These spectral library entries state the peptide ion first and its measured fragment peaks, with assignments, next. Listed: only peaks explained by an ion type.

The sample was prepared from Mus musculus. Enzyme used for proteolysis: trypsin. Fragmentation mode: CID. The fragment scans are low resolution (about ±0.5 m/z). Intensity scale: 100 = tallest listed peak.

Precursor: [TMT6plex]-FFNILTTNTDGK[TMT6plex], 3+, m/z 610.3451
[
> 376.27 2 = y1
> 433.12 14 = y2 or y6++
> 483.44 8 = b6++ or y7++
> 524.89 10 = b7-H2O++
> 548.33 10 = y3
> 581.85 6 = b8-H2O++
> 604.42 100 = p-H2O+++
> 641.41 24 = b9++
> 649.30 7 = y4
> 689.80 3 = b10-H2O++
> 698.93 4 = b10++
> 763.36 2 = y5
> 1066.54 2 = b7
]
How sure: confident

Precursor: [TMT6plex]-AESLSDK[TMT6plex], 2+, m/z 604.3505
[
> 273.18 4 = a1
> 301.17 9 = b1
> 359.20 2 = y1-NH3
> 376.16 87 = y1
> 377.09 7 = y1 13C
> 402.20 6 = a2
> 430.13 25 = b2
> 431.04 2 = b2 13C
> 491.29 7 = y2
> 517.15 11 = b3
> 561.22 4 = y3-NH3
> 578.19 22 = y3
> 579.39 4 = y3 13C
> 595.28 40 = p-H2O++
> 630.15 12 = b4
> 717.14 8 = b5
> 832.30 100 = b6
]
How sure: confident

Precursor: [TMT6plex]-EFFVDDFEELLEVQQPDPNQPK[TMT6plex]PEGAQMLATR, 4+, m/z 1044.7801
[
> 751.00 31 = b10++
> 872.17 42 = b12++
> 921.83 38 = b13++
> 933.96 100 = y15++
> 1095.96 10 = y18-NH3++
> 1104.06 10 = y18++ or y27+++
> 1168.50 20 = y19++
> 1282.42 4 = y21++
]
How sure: confident

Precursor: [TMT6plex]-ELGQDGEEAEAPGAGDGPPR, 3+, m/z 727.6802
[
> 369.23 7 = y3
> 412.19 34 = y9++
> 426.30 10 = y4
> 447.84 10 = y10++
> 541.30 9 = y5
> 544.26 8 = b8++
> 579.82 21 = b9++
> 598.29 13 = y6
> 644.31 63 = b10++
> 652.31 3 = y7-NH3
> 669.28 4 = y7
> 679.73 100 = b11++
> 705.56 4 = y15++
> 709.38 5 = y8-NH3
> 721.80 11 = p-H2O+++
> 756.94 3 = b13++
> 792.24 14 = b14++
> 823.47 82 = y9
> 894.28 16 = y10
> 958.37 6 = b7
> 1358.49 13 = b11
> 1359.30 7 = b11 13C
]
How sure: confident